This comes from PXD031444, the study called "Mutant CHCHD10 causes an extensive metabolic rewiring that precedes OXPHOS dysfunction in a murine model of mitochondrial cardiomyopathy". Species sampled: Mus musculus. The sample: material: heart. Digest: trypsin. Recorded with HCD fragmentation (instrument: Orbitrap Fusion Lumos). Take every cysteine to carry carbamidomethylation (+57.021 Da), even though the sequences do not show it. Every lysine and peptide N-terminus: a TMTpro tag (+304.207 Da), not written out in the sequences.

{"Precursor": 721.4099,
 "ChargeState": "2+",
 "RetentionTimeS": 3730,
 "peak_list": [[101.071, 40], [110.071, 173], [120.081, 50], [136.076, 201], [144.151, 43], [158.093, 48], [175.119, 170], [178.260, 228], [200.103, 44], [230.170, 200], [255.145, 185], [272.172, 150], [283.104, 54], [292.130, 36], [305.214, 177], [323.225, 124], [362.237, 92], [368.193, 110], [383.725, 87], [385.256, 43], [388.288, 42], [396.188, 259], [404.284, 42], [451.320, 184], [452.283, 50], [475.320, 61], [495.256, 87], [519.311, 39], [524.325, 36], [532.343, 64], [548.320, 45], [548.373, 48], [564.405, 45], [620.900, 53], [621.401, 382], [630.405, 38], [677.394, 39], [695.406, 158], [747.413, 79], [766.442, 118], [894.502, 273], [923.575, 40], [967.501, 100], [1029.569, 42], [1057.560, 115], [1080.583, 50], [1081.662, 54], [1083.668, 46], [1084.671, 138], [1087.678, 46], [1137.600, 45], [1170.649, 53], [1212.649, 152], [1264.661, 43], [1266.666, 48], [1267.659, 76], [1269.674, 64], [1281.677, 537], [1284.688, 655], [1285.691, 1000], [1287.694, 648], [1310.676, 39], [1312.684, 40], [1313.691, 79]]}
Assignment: GLGYAQYLPR [0.99]
Theoretical neutral mass: 1440.8050 Da | Protein match: Mitochondrial inner membrane m-AAA protease component AFG3L1 (Afg3l1, Q920A7) | Measured neutral mass: 1440.805 Da | Order not fixed by the main ion series: none
Interpreted peaks:
- 175.119: y1
- 272.172: y2
- 385.256: y3
- 548.320: y4
- 747.413: y6
- 967.501: y8
- 1080.583: y9
- 362.237: b1
- 475.320: b2
- 532.343: b3
- 695.406: b4
- 766.442: b5
- 894.502: b6
- 1057.560: b7
- 1170.649: b8
- 158.093: y1-17
- 255.145: y2-17
- 677.394: b4-18
- 1029.569: a7
- 292.130: int(GYA)
- 101.071: imm Q
- 136.076: imm Y
- 305.214: whole tag